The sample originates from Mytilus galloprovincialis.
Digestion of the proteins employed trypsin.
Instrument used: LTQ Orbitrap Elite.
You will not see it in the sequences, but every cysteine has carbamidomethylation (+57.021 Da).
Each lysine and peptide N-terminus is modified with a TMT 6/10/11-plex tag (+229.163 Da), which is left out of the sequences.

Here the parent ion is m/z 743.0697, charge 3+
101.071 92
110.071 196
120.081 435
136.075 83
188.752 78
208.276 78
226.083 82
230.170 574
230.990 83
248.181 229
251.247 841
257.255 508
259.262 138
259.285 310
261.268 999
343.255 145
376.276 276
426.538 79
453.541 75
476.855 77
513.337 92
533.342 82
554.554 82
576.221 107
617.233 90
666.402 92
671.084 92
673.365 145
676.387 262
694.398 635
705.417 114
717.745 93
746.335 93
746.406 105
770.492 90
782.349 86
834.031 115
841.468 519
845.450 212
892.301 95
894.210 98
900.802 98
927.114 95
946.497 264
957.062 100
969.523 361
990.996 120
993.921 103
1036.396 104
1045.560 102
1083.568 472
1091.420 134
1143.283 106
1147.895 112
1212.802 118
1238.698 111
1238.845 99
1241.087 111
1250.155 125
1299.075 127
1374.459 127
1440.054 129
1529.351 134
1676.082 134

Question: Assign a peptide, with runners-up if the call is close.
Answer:
1. LYTSFQNVVTTACHK	0.99

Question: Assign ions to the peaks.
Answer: y1 (376.276), y2 (513.337), y3 (673.365), y5 (845.450), y6 (946.497), y7 (1045.560), b1 (343.255), b4 (694.398), b5 (841.468), b6 (969.523), b7 (1083.568), b4-18 (676.387), a4 (666.402), immonium Q (101.071), immonium H (110.071), immonium F (120.081), immonium Y (136.075), intact tag (230.170)

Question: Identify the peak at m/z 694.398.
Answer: It is b4 at m/z 694.398: the first 4 residues (LYTS), charge 1+.

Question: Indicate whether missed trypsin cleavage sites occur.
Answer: Missed sites: 0.